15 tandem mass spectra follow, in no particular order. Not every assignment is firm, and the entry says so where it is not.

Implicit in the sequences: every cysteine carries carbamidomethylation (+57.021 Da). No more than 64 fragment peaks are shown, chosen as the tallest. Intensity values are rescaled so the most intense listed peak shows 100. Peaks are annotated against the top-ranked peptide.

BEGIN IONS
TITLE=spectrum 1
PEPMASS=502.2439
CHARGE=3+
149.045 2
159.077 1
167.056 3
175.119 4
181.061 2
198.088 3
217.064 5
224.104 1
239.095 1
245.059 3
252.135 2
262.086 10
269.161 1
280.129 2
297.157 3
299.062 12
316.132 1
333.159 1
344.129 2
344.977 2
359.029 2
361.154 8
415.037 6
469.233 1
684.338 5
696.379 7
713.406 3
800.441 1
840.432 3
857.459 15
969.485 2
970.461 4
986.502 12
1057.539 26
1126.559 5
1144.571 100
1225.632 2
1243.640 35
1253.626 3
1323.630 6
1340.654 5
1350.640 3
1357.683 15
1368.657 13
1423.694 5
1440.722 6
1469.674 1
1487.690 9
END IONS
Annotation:
- 159.077: int. SA
- 175.119: y1
- 198.088: b2-CH4SO
- 245.059: b2-NH3
- 262.086: b2
- 297.157: b3-CH4SO
- 333.159: a3
- 344.129: b3-NH3
- 361.154: b3
- 696.379: y6-NH3
- 713.406: y6
- 800.441: y7
- 840.432: y8-NH3
- 857.459: y8
- 969.485: y9-NH3
- 986.502: y9
- 1057.539: y10
- 1126.559: y11-H2O
- 1144.571: y11
- 1225.632: y12-H2O
- 1243.640: y12
- 1340.654: y13-NH3
- 1357.683: y13
Proposed sequence: M[Oxidation]NVSAEGSPGRVER (very high)
Formula: C59H101N21O23S; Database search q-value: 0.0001; Species: Trichoplusia ni

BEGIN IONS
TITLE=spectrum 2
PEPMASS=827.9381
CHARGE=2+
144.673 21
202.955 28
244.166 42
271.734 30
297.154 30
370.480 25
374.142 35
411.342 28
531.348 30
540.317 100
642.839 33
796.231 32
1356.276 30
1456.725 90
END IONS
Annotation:
- 244.166: y2
- 297.154: int. PAQ
- 540.317: y5
- 1456.725: y13
Proposed sequence: VVPM[Oxidation]EIDTTIPAQPK (low)

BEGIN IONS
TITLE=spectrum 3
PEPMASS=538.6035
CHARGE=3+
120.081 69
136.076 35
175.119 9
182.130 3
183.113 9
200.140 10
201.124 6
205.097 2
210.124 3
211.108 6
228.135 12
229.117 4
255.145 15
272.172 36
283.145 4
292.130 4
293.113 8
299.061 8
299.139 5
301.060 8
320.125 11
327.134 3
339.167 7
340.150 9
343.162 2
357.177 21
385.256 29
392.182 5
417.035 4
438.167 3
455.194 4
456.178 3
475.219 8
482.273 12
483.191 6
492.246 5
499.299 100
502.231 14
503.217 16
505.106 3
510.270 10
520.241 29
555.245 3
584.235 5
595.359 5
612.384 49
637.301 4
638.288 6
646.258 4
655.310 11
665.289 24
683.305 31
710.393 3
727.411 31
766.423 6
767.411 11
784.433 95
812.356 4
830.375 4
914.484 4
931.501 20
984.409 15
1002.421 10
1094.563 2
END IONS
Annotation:
- 120.081: imm(F)
- 136.076: imm(Y)
- 175.119: y1
- 200.140: a2
- 201.124: int. VE-CO
- 205.097: int. FG
- 210.124: b2-H2O
- 211.108: b2-NH3
- 228.135: b2
- 229.117: int. VE
- 255.145: y2-NH3
- 272.172: y2
- 293.113: int. EY
- 299.139: int. YY-CO
- 320.125: int. FGD
- 327.134: int. YY
- 339.167: b3-H2O
- 340.150: b3-NH3
- 343.162: int. DLN
- 357.177: b3
- 385.256: y3
- 392.182: int. VEY
- 438.167: int. EYY-H2O
- 456.178: int. EYY
- 482.273: y4-NH3
- 483.191: int. YFGD
- 492.246: a4
- 499.299: y4
- 502.231: b4-H2O
- 503.217: b4-NH3
- 520.241: b4
- 555.245: int. VEYY
- 595.359: y5-NH3
- 612.384: y5
- 655.310: a5
- 665.289: b5-H2O
- 683.305: b5
- 727.411: y6
- 766.423: y7-H2O
- 767.411: y7-NH3
- 784.433: y7
- 812.356: b6-H2O
- 830.375: b6
- 931.501: y8
- 984.409: b8-H2O
- 1002.421: b8
- 1094.563: y9
Proposed sequence: QVEYYFGDLNLPR (very high)
Formula: C75H108N18O22; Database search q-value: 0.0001

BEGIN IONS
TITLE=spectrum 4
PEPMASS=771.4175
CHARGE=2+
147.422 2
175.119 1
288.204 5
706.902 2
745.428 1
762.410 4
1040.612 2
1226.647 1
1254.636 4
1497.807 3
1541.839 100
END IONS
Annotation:
- 175.119: y1
- 288.204: y2
- 706.902: y13^2
- 745.428: y7
- 762.410: precursor-H2O^2
- 1040.612: y10
- 1226.647: a12
- 1254.636: b12
- 1541.839: precursor
Proposed sequence: ERDTPVVAGTVEIR (high)
Formula: C65H112N20O23; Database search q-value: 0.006

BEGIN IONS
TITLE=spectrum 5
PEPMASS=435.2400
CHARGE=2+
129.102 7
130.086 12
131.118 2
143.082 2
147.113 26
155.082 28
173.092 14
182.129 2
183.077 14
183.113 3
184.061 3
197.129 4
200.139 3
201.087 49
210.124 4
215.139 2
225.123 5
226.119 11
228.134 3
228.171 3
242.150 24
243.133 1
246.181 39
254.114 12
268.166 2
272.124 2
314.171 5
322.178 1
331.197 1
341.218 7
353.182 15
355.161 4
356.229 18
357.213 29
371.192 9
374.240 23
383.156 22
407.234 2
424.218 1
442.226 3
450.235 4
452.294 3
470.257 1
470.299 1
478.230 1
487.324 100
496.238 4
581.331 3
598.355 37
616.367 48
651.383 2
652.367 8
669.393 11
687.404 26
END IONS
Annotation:
- 129.102: y1-H2O
- 130.086: y1-NH3
- 143.082: int. AA
- 147.113: y1
- 155.082: a2
- 173.092: int. AE-CO
- 183.077: b2
- 200.139: int. QV-CO
- 201.087: int. AE
- 215.139: int. EL-CO
- 225.123: int. EL-H2O
- 226.119: a3
- 228.134: int. QV
- 228.171: y2-H2O
- 242.150: int. LQ
- 243.133: int. EL
- 246.181: y2
- 254.114: b3
- 272.124: int. AAE
- 314.171: int. AEL
- 341.218: int. LQV
- 353.182: int. ELQ-H2O
- 355.161: a4
- 356.229: y3-H2O
- 357.213: y3-NH3
- 371.192: int. ELQ
- 374.240: y3
- 383.156: b4
- 470.299: y4-NH3
- 478.230: b5-H2O
- 487.324: y4
- 496.238: b5
- 598.355: y5-H2O
- 616.367: y5
- 669.393: y6-H2O
- 687.404: y6
Proposed sequence: [Gln->pyro-Glu]-QAAELQVK (very high)
Formula: C38H64N10O13; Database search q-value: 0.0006; Species: Trichoplusia ni

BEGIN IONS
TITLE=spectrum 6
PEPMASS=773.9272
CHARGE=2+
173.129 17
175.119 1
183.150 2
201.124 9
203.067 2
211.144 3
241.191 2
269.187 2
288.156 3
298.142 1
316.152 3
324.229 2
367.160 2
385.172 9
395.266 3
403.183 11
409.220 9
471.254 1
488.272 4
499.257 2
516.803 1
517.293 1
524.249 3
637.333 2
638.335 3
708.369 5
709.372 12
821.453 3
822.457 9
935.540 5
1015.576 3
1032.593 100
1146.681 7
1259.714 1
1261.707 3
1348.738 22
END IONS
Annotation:
- 173.129: a2
- 175.119: y1
- 201.124: b2
- 288.156: b3
- 298.142: int. ISD-H2O
- 316.152: int. ISD
- 324.229: int. LPL
- 385.172: b4-H2O
- 395.266: int. PLIA
- 403.183: b4
- 409.220: y3
- 524.249: y4
- 637.333: y5
- 708.369: y6
- 821.453: y7
Proposed sequence: SISDLPLIAIDSFR (very high)
Formula: C70H115N17O22; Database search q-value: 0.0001

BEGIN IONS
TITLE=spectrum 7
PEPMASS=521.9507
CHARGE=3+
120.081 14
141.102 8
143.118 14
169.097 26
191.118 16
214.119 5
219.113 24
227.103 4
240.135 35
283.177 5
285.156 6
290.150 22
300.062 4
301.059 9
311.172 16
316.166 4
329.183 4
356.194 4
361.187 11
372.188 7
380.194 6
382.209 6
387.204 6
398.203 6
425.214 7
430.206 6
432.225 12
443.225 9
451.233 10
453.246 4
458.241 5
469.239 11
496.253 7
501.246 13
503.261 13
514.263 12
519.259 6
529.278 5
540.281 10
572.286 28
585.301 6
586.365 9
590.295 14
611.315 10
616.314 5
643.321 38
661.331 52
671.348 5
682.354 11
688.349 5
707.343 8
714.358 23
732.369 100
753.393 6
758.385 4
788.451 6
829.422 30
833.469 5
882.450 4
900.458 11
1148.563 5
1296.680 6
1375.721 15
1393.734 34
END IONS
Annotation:
- 143.118: a2
- 519.259: y10-NH3^2
- 529.278: b10-H2O^2
- 586.365: y6
- 758.385: b7-H2O
- 788.451: y8
- 1296.680: y12
- 1375.721: y13-H2O
- 1393.734: y13
Proposed sequence: GLPEIEHTTPSGVVK (high)
Formula: C69H114N18O23; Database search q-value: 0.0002; Species: Trichoplusia ni

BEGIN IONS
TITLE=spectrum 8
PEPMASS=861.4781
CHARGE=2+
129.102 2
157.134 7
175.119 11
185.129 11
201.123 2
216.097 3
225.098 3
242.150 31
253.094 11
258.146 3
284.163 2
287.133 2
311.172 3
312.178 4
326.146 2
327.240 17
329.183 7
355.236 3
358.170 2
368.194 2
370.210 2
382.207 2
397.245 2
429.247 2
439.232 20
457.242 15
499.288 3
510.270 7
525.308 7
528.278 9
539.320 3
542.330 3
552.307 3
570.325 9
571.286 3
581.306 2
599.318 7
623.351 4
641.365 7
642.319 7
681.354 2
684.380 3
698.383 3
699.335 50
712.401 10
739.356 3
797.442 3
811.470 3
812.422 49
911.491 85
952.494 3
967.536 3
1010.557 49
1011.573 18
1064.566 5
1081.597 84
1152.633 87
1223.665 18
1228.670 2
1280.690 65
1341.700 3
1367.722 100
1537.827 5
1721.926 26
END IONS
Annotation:
- 157.134: a2
- 175.119: y1
- 185.129: b2
- 201.123: int. LS
- 216.097: int. SGA
- 242.150: b3
- 258.146: int. GLS
- 287.133: int. SGAA
- 312.178: y2
- 327.240: a4
- 329.183: int. AGLS
- 355.236: b4
- 499.288: b6
- 542.330: a7
- 570.325: b7
- 623.351: b8-H2O
- 641.365: b8
- 642.319: y6
- 699.335: y7
- 712.401: b9
- 811.470: b10
- 812.422: y8
- 911.491: y9
- 1010.557: y10
- 1064.566: y11-NH3
- 1081.597: y11
- 1152.633: y12
- 1223.665: y13
- 1280.690: y14
- 1367.722: y15
- 1537.827: y17
Proposed sequence: LAGLSGAAAVVLGAMGAHR (very high)
Formula: C74H128N24O21S; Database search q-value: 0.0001

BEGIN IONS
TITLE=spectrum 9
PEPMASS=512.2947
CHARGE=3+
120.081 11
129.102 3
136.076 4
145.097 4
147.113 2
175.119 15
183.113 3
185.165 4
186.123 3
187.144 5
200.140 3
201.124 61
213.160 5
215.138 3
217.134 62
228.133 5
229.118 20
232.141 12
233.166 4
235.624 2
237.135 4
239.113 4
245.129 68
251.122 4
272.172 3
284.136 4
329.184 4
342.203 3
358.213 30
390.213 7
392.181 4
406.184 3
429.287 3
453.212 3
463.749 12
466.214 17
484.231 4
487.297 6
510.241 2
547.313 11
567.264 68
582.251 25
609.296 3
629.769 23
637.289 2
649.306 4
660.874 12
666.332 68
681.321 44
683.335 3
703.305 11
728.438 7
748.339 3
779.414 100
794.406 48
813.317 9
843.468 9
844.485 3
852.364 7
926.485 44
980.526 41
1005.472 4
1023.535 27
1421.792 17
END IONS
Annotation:
- 175.119: y1
- 187.144: a2
- 215.138: b2
- 272.172: y2
- 329.184: b3
- 487.297: y4
- 547.313: y9^2
- 660.874: y11^2
- 728.438: y6
- 843.468: y7
- 980.526: y8
- 1421.792: y12
Proposed sequence: LTNLLHDIQSKPR (high)
Formula: C67H115N21O20; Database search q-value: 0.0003; Species: Trichoplusia ni

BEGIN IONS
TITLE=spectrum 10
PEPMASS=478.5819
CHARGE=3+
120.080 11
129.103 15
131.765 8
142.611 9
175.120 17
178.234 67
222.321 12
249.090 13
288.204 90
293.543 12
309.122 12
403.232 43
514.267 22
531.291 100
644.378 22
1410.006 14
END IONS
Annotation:
- 175.120: y1
- 249.090: b2
- 288.204: y2
- 403.232: y3
- 514.267: b5-H2O
- 531.291: y4
- 644.378: y5
Proposed sequence: M[Oxidation]TVALEELQDLR (very high)
Formula: C60H104N16O22S; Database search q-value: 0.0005

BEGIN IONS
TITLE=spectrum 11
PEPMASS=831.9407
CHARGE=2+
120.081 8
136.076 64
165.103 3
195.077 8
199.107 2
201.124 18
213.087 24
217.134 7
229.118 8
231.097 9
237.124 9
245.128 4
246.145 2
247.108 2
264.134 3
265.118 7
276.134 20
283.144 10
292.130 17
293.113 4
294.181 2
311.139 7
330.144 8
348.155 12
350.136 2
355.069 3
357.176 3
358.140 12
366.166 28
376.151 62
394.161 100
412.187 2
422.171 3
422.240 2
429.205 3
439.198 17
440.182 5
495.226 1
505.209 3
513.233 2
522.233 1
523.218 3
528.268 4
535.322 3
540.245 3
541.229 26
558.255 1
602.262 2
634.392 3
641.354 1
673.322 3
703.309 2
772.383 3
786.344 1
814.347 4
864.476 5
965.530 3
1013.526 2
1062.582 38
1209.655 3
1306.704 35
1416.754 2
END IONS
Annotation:
- 120.081: imm(F)
- 201.124: a2
- 229.118: b2
- 294.181: y2
- 357.176: b3
- 422.240: y3
- 528.268: int. PTTEV
- 535.322: y4
- 634.392: y5
- 641.354: int. PTTEVL
- 673.322: int. PFPTTE
- 864.476: y7
- 965.530: y8
- 1062.582: y9
- 1209.655: y10
- 1306.704: y11
- 1416.754: y12-H2O
Proposed sequence: DLQPFPTTEVLQFK (very high)
Formula: C78H119N17O23; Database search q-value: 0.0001; Species: Trichoplusia ni

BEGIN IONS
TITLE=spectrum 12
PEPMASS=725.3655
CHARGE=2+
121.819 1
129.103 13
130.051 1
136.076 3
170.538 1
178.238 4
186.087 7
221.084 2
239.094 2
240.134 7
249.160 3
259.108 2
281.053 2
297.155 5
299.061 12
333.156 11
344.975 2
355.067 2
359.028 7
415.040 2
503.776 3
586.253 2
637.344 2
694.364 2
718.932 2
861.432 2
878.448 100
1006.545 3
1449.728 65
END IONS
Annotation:
- 186.087: int. GQ
- 259.108: b2
- 333.156: int. FGQ
- 503.776: y11^2
- 637.344: y7
- 694.364: y8
- 878.448: y10
- 1006.545: y11
- 1449.728: precursor
Proposed sequence: [Gln->pyro-Glu]-QFGQKPSGGPGGPPR (high)
Formula: C64H96N20O19; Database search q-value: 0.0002; Species: Trichoplusia ni

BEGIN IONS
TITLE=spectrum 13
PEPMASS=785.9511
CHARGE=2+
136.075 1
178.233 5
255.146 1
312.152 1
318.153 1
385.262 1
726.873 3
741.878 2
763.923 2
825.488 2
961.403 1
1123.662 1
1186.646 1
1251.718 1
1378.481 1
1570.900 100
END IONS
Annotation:
- 136.075: imm(Y)
- 255.146: y2-NH3
- 385.262: y3
- 825.488: y7
- 1186.646: b10
- 1251.718: y11
- 1570.900: precursor
Proposed sequence: YRELLAPLTELPR (high)
Formula: C72H119N19O20; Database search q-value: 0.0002; Species: Trichoplusia ni

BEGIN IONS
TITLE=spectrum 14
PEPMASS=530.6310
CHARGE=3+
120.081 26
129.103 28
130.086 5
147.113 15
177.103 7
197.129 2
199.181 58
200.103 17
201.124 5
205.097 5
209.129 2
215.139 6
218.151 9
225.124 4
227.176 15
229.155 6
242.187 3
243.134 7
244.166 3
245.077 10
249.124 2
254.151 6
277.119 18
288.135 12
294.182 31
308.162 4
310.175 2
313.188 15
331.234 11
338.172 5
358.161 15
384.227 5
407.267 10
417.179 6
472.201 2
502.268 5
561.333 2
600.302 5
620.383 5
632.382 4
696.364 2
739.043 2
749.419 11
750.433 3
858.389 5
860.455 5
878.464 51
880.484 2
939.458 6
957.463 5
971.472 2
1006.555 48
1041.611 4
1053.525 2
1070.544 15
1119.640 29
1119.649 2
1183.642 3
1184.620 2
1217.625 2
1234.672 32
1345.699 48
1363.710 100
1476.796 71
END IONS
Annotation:
- 120.081: imm(F)
- 129.103: y1-H2O
- 130.086: y1-NH3
- 147.113: y1
- 199.181: a2
- 215.139: int. IE-CO
- 225.124: int. IE-H2O
- 227.176: b2
- 242.187: int. LK
- 243.134: int. IE
- 245.077: int. ED
- 294.182: y2
- 358.161: int. IED
- 407.267: y3
- 620.383: y5
- 749.419: y6
- 860.455: y7-H2O
- 878.464: y7
- 1006.555: y8
- 1119.640: y9
- 1234.672: y10
- 1345.699: y11-H2O
- 1363.710: y11
- 1476.796: y12
Proposed sequence: IIEDLKEENVLFK (very high)
Formula: C73H120N16O23; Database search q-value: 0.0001; Species: Trichoplusia ni

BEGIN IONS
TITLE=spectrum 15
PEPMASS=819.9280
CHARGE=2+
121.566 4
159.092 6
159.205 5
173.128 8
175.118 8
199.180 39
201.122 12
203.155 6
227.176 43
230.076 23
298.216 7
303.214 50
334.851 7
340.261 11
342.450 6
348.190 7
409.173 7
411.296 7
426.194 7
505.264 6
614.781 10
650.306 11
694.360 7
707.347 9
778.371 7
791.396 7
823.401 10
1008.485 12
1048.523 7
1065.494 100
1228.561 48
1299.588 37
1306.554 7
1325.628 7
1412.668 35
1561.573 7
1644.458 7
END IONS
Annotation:
- 175.118: y1
- 199.180: a2
- 227.176: b2
- 303.214: y2
- 340.261: b3
- 348.190: int. LAY
- 411.296: b4
- 614.781: y10^2
- 650.306: y11^2
- 694.360: y5
- 823.401: y6
- 1008.485: y8
- 1065.494: y9
- 1228.561: y10
- 1299.588: y11
- 1412.668: y12
Proposed sequence: LLLAYGGQEFEDKR (very high)
Formula: C74H115N19O23; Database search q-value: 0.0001; Species: Trichoplusia ni

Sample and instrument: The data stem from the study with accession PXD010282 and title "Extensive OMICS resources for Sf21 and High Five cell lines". The study's record names Spodoptera frugiperda and Trichoplusia ni. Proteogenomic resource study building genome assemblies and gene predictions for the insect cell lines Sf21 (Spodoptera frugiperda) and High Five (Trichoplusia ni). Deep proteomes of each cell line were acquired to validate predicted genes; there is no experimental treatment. The peptides result from digestion with trypsin. Peaks come from MaxQuant's processed lists, in which most multiply charged fragments are given as 1+.